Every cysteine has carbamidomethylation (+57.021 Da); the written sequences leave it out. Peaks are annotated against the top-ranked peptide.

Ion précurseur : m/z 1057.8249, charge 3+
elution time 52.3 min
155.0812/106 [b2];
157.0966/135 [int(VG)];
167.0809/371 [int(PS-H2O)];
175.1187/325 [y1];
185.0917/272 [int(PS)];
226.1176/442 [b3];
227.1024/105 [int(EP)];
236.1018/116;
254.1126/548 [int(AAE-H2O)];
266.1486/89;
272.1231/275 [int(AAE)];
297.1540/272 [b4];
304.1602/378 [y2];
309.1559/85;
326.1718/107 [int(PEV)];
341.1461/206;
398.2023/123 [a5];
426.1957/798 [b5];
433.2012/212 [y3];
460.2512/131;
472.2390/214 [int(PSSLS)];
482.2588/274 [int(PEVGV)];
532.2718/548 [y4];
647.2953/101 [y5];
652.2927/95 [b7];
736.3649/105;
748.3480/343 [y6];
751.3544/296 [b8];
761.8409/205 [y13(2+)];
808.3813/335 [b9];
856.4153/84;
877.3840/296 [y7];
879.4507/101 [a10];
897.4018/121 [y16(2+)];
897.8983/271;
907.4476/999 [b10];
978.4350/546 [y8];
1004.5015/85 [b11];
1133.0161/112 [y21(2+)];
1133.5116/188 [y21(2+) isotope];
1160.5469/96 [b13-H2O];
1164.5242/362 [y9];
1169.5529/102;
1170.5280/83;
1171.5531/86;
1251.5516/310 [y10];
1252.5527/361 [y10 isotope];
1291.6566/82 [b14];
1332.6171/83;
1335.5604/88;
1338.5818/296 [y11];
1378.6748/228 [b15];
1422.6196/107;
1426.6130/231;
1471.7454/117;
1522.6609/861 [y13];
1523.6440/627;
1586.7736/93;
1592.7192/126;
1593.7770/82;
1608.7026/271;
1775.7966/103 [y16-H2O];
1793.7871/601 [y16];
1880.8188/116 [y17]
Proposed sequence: PGAAEPEVGVPSSLSPSSPSSSWTETDVEER 0.99
Modified residues: none; Theoretical neutral mass: 3170.4528 Da; Error: +0.0 ppm; Bonds covered: 23 of 30; Protein: 2',5'-phosphodiesterase 12 (PDE12, Q6L8Q7); Residues: 203-233; Neutral mass: 3170.453 Da; Order not fixed by the main ion series: P1-G2, P6-E7, S12-L14, P16-S18, P19-S20

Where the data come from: Taxonomy: Homo sapiens. Recorded for this sample: strain: HEK-293; material: cells; method: Q Exactive shotgun LC-MS/MS. Digestion of the proteins employed trypsin. Which fragmentation method? HCD.